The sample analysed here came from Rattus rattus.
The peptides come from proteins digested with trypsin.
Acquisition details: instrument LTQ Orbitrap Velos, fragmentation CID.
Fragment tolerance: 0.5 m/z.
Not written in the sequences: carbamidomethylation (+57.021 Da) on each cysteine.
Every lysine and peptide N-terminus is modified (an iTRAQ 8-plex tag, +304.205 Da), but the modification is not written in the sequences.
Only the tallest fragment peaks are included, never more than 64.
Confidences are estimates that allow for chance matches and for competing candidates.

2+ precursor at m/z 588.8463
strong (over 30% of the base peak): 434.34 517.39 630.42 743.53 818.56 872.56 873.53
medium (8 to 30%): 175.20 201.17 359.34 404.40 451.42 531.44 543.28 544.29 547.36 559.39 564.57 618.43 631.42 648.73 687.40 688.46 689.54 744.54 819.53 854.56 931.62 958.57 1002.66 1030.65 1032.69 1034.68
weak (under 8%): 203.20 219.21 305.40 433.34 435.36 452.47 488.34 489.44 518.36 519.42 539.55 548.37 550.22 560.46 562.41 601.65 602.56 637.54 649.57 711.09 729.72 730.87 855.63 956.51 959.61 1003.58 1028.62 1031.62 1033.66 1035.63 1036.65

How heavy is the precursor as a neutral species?
With 1.00728 as the proton mass, (m/z − 1.00728) × 2 = 1175.678 Da.

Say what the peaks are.
m/z 175.20: y1+ +R
m/z 359.34: y3+ +LA
m/z 488.34: y4+ +E
m/z 559.39: y5+ +A
m/z 630.42: y6+ +A
m/z 743.53: y7+ +L
m/z 434.34: b1+ +E
m/z 547.36: b2+ +L
m/z 618.43: b3+ +A
m/z 689.54: b4+ +A
m/z 818.56: b5+ +E
m/z 931.62: b6+ +L
m/z 1002.66: b7+ +A
m/z 435.36: b1+ 13C
m/z 548.37: b2+ 13C
m/z 560.46: y5+ 13C
m/z 631.42: y6+ 13C
m/z 744.54: y7+ 13C
m/z 819.53: b5+ 13C
m/z 1003.58: b7+ 13C

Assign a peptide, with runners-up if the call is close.
* ELAAELAR - near certain, 99%

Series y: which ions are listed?
y1, y3, y4, y5, y6 and y7.

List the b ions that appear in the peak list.
b1, b2, b3, b4, b5, b6 and b7.

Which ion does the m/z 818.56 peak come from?
m/z 818.56 = b5+; the first 5 residues (ELAAE), charge 1+.